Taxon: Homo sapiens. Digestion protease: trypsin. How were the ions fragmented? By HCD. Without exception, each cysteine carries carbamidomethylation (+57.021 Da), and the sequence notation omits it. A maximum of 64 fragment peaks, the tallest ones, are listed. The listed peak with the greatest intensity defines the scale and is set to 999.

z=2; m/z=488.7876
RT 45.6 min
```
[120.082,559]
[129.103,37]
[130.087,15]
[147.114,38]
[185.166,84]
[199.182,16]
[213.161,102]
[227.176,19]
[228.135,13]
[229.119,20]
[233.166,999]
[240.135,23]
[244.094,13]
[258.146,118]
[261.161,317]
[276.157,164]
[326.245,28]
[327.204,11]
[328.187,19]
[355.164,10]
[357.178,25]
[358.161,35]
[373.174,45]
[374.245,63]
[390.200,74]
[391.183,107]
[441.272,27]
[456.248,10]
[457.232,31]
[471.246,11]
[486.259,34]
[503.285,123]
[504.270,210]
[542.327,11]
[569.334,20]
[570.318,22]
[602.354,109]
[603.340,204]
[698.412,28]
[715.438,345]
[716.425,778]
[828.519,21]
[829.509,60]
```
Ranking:
#1 FILVLN(deam)EK, 99%
Chemical formula: C47H77N9O13
Monoisotopic mass: 975.5641 Da
Bonds covered: 7 of 7
Protein: DNA repair protein XRCC4 (XRCC4, Q13426)
Species: Homo sapiens
Order not shown by the fragments: none
Ions assigned: immonium F (120.082), y1-H2O (129.103), y1-NH3 (130.087), y1 (147.114), int. LV-CO (185.166), int. IL-CO (199.182), int. LV (213.161), int. IL (227.176), int. LN(deam) (229.119), a2 (233.166), y2-H2O (258.146), b2 (261.161), y2 (276.157), int. ILV (326.245), int. VLN(deam) (328.187), int. LN(deam)E (358.161), y3-H2O (373.174), b3 (374.245), y3 (391.183), int. LVLN(deam) (441.272), int. VLN(deam)E (457.232), y4-H2O (486.259), y4 (504.270), y5 (603.340), y6-H2O (698.412), y6 (716.425), y7 (829.509)